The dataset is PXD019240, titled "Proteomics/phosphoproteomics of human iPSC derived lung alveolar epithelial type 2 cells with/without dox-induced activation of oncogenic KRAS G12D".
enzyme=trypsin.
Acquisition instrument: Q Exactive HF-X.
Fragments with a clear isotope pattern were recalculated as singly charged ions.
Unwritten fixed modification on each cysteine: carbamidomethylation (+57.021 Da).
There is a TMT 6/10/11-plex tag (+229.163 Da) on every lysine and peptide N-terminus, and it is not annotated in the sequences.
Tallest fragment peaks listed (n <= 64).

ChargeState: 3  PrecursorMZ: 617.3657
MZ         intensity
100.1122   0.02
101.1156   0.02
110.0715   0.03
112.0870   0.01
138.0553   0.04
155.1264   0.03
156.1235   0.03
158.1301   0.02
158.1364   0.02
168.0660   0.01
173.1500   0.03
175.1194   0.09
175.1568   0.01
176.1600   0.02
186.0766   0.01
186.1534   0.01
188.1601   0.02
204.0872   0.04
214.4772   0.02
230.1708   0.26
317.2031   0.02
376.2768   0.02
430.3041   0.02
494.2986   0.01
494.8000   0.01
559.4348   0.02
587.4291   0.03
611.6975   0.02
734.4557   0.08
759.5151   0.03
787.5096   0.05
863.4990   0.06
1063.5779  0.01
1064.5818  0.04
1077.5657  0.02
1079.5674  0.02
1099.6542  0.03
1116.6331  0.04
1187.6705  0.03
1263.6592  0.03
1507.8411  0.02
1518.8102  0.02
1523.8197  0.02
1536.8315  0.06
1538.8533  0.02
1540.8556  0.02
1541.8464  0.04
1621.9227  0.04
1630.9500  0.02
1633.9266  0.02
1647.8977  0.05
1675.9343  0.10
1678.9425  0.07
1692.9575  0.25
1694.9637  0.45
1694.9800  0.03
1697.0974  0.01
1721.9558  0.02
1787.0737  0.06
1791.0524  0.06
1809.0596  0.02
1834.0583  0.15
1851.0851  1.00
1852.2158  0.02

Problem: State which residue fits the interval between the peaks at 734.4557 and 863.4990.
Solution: Here the gap is 129.0433, a match for glutamate (E) with its residue mass of 129.0426.

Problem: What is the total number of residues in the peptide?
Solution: 10 residues.

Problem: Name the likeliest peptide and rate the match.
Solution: KAEAEEAMKR, probability 0.99

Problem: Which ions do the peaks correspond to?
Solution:
m/z 175.1194: y(1)
m/z 734.4557: y(4)
m/z 863.4990: y(5)
m/z 1063.5779: y(7)
m/z 1263.6592: y(9)
m/z 587.4291: b(1)
m/z 787.5096: b(3)
m/z 494.2986: b(5)++
m/z 1116.6331: b(6)
m/z 1187.6705: b(7)
m/z 559.4348: a(1)
m/z 759.5151: a(3)
m/z 112.0870: imm(R-NH3)
m/z 230.1708: intact tag
m/z 494.8000: b(5)++ 13C

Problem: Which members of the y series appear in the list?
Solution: y1, y4, y5, y7 and y9.

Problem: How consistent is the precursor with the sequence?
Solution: The calculated m/z equals 617.3639; accordingly, the error equals +2.8 ppm.

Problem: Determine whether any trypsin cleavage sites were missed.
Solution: 2, located after K1 and K9.